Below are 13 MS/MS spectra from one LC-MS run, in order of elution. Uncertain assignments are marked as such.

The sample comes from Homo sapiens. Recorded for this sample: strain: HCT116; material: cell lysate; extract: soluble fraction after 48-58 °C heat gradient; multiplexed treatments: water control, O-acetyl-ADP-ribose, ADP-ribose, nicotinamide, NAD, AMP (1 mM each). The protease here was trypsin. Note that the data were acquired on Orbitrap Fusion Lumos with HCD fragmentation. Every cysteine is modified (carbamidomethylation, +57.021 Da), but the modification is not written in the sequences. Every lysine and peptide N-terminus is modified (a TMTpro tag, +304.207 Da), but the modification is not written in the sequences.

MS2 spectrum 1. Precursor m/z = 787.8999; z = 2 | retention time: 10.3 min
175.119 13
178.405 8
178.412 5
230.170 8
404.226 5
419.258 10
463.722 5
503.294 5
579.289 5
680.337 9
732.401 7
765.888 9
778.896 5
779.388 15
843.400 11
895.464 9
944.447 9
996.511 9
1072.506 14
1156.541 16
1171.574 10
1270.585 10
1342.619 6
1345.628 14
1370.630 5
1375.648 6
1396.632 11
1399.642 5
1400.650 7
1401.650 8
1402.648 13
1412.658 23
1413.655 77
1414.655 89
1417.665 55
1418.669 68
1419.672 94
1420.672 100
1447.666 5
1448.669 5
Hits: {"NCTYTQVQTR": "99%"}
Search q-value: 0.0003
Neutral mass: 1573.785 Da
Order taken from the database: Q8-T9
Fragment assignments: 175.119 (y1), 404.226 (y3), 419.258 (b1), 503.294 (y4), 579.289 (b2), 680.337 (b3), 732.401 (y6), 778.896 (precursor-H2O²⁺), 779.388 (precursor-NH3²⁺), 843.400 (b4), 895.464 (y7), 944.447 (b5), 996.511 (y8), 1072.506 (b6), 1156.541 (y9), 1171.574 (b7)

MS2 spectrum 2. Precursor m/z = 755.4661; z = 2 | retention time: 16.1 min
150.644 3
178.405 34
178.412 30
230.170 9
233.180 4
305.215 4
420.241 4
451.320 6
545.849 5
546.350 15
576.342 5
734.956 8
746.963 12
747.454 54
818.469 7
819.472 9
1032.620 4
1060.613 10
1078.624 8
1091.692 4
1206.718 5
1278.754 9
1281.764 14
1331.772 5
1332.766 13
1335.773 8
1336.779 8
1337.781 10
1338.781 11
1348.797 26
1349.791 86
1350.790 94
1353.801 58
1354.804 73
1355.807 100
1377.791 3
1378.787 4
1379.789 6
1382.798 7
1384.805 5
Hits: {"DRLEQLK": "85%"}
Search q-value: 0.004
From protein: Syntaxin-3 (STX3, Q13277)
Neutral mass: 1508.918 Da
Order taken from the database: L3-E4, Q5-L6
Fragment assignments: 305.215 (whole tag), 420.241 (b1), 451.320 (y1), 545.849 (y6²⁺), 576.342 (b2), 818.469 (b4)

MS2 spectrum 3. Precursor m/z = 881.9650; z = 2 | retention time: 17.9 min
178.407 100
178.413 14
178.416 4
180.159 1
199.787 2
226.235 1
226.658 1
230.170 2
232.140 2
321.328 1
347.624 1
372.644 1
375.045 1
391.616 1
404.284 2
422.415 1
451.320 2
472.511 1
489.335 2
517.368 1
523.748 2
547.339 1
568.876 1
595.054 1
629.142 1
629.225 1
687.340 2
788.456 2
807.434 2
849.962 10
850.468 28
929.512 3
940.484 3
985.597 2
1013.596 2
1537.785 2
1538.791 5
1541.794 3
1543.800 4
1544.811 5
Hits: unidentified
Neutral mass: 1761.915 Da

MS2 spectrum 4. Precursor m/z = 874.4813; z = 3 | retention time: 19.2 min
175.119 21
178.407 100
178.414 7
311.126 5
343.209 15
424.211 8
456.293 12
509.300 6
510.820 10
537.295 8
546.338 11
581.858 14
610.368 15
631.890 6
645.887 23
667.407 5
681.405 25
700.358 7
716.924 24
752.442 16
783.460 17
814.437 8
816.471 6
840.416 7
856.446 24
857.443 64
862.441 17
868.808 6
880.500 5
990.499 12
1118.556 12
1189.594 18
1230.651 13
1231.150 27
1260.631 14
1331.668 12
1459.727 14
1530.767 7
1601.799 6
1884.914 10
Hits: {"KGPEAAGAAAAQQGGYEIPAR": "99%"}
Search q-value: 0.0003
From protein: Kinesin light chain 3 (KLC3, Q6P597)
Neutral mass: 2620.422 Da
Order taken from the database: G2-E4, G14-E17, P19-A20
Fragment assignments: 175.119 (y1), 343.209 (y3), 456.293 (y4), 510.820 (b4²⁺), 546.338 (b5²⁺), 581.858 (b6²⁺), 610.368 (b7²⁺), 645.887 (b8²⁺), 681.405 (b9²⁺), 716.924 (b10²⁺), 752.442 (b11²⁺), 816.471 (b12²⁺), 862.441 (y8), 868.808 (precursor-NH3³⁺), 880.500 (b13²⁺), 990.499 (y9), 1118.556 (y10), 1189.594 (y11), 1260.631 (y12), 1331.668 (y13), 1459.727 (y15), 1530.767 (y16), 1601.799 (y17), 1884.914 (y20)

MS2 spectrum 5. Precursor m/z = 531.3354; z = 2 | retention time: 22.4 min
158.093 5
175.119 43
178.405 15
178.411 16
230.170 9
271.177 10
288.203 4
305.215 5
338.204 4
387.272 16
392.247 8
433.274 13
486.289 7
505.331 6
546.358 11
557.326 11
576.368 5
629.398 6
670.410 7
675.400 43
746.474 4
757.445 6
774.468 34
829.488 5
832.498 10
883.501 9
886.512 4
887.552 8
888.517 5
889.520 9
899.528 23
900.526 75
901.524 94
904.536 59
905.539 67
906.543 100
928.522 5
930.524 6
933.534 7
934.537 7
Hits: {"GLAEVLR": "35%", "GALEVLR": "10%"}
The peaks leave doubt about the order of one residue pair.
Neutral mass: 1060.656 Da
Fragment assignments for the leading candidate: 158.093 (y1-NH3), 175.119 (y1), 271.177 (y2-NH3), 288.203 (y2), 305.215 (whole tag), 387.272 (y3), 546.358 (b3), 675.400 (b4), 746.474 (a5), 774.468 (b5), 887.552 (b6)

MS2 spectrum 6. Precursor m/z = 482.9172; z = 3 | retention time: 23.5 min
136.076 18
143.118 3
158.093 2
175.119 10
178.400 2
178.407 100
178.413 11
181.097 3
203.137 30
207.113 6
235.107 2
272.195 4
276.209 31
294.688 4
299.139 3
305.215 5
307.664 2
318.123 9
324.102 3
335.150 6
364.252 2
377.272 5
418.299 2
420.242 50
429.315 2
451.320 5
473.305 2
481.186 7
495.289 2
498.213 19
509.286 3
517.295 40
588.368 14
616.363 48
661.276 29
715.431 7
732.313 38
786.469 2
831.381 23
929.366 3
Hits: {"DPVVAYYCR": "99%"}
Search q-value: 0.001
From protein: Vacuolar protein sorting-associated protein VTA1 homolog (VTA1, Q9NP79)
Neutral mass: 1445.730 Da
Order taken from the database: none
Fragment assignments: 136.076 (imm Y), 158.093 (y1-NH3), 175.119 (y1), 207.113 (internal AY-CO), 235.107 (internal AY), 305.215 (whole tag), 318.123 (y2-NH3), 324.102 (internal YC), 335.150 (y2), 420.242 (b1), 481.186 (y3-NH3), 498.213 (y3), 517.295 (b2), 588.368 (a3), 616.363 (b3), 661.276 (y4), 715.431 (b4), 732.313 (y5), 786.469 (b5), 831.381 (y6)

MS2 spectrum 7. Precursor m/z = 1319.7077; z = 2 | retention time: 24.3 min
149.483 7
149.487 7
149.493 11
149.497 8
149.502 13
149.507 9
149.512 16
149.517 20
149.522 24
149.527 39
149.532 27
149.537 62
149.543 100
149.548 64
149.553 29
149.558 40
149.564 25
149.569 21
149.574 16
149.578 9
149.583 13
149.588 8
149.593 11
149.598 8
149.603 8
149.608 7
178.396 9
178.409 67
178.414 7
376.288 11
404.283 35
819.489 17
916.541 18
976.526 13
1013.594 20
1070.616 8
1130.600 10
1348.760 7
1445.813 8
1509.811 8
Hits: {"VPASETSPGPPPM[+15.9949]GPPPPSSK": "90%"}
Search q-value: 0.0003
From protein: Steroid receptor RNA activator 1 (SRA1, Q9HD15)
Neutral mass: 2637.401 Da
Order taken from the database: P2-S7, P8-G9, P10-M13, P17-K21
Fragment assignments: 376.288 (a1), 404.283 (b1), 819.489 (y5), 916.541 (y6), 976.526 (b7), 1013.594 (y7), 1070.616 (y8), 1130.600 (b9)

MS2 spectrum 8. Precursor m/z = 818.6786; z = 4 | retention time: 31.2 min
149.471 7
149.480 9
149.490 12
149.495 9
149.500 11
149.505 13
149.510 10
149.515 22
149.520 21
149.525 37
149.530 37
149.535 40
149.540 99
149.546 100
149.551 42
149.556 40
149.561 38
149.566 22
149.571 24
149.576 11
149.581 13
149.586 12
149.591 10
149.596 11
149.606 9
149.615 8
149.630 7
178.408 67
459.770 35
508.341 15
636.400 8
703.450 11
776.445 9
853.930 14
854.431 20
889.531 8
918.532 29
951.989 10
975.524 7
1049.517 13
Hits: none found
Neutral mass: 3270.685 Da

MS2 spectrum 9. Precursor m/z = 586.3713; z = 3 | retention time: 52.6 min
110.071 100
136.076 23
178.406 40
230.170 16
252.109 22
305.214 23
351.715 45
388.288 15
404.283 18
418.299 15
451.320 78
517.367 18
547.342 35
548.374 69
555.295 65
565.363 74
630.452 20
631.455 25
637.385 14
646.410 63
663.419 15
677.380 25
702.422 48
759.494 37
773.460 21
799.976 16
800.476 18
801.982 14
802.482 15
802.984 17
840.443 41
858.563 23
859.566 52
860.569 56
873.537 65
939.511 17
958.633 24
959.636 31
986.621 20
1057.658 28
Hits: no confident match
Neutral mass: 1756.092 Da

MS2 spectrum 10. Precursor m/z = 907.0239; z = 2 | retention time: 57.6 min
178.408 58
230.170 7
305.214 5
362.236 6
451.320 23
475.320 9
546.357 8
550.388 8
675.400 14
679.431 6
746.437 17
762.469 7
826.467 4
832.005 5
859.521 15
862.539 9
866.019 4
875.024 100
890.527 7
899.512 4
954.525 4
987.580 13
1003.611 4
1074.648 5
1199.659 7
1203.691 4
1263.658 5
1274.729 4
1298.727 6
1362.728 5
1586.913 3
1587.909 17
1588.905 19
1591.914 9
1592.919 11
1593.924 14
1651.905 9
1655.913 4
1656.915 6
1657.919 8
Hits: {"GLAEALQM[+15.9949]EVK": "90%"}
Neutral mass: 1812.033 Da
Order taken from the database: none
Fragment assignments: 305.214 (whole tag), 362.236 (b1), 451.320 (y1), 475.320 (b2), 546.357 (b3), 550.388 (y2), 675.400 (b4), 679.431 (y3), 746.437 (b5), 762.469 (y4-CH4SO), 826.467 (y4), 859.521 (b6), 875.024 (precursor-CH4SO²⁺), 890.527 (y5-CH4SO), 954.525 (y5), 987.580 (b7), 1003.611 (y6-CH4SO), 1074.648 (y7-CH4SO), 1199.659 (b9-CH4SO), 1203.691 (y8-CH4SO), 1263.658 (b9), 1274.729 (y9-CH4SO), 1298.727 (b10-CH4SO), 1362.728 (b10)

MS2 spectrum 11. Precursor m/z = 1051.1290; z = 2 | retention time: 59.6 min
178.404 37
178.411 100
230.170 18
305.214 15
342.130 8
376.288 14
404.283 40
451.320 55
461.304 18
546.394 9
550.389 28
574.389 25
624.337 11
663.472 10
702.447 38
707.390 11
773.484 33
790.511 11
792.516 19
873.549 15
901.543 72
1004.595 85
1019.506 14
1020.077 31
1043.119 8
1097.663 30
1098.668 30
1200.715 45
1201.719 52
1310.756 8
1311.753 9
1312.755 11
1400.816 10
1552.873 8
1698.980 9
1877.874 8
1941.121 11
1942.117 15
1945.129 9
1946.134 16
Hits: {"VGLQAQPVPDEIVK": "99%"}
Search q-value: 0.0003
From protein: Ankyrin-3 (ANK3, Q12955)
Neutral mass: 2100.243 Da
Order taken from the database: P7-V8, P9-D10
Fragment assignments: 305.214 (whole tag), 342.130 (internal PDE), 376.288 (a1), 404.283 (b1), 451.320 (y1), 461.304 (b2), 546.394 (a3), 550.389 (y2), 574.389 (b3), 663.472 (y3), 702.447 (b4), 773.484 (b5), 792.516 (y4), 873.549 (a6), 901.543 (b6), 1004.595 (y6), 1097.663 (b8), 1098.668 (b8+i), 1200.715 (y8), 1201.719 (y8+i), 1310.756 (y9-H2O), 1311.753 (y9-NH3), 1312.755 (y9-NH3+i)

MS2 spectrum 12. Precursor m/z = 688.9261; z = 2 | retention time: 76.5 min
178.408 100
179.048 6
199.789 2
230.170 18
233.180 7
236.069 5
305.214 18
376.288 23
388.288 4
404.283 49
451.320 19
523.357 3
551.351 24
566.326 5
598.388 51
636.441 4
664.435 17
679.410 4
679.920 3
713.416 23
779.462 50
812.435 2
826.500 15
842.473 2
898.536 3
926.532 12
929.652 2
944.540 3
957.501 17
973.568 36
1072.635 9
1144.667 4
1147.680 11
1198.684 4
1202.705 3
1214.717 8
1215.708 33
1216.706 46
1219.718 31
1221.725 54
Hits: unassigned
Neutral mass: 1375.838 Da

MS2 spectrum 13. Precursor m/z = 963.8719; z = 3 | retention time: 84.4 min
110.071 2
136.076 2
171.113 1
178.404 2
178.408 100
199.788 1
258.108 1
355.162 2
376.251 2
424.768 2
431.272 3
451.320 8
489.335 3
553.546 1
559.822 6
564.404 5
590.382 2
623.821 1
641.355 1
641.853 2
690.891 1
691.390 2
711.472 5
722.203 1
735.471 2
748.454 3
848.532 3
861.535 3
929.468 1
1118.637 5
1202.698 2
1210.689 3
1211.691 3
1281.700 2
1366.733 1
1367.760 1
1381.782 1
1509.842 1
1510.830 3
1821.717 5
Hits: {"AITTGLQEYVEAVSFQHFIK": "99%"}
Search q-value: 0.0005
From protein: Translin-associated protein X (TSNAX, Q99598)
Neutral mass: 2888.594 Da
Order taken from the database: T4-G5, Q7-E8, V10-V13, S14-Q16
Fragment assignments: 110.071 (imm H), 136.076 (imm Y), 376.251 (b1), 424.768 (y4²⁺), 451.320 (y1), 489.335 (b2), 564.404 (y2), 590.382 (b3), 711.472 (y3), 748.454 (b5), 848.532 (y4), 861.535 (b6), 1118.637 (b8), 1210.689 (y7), 1211.691 (y7+i), 1281.700 (b9)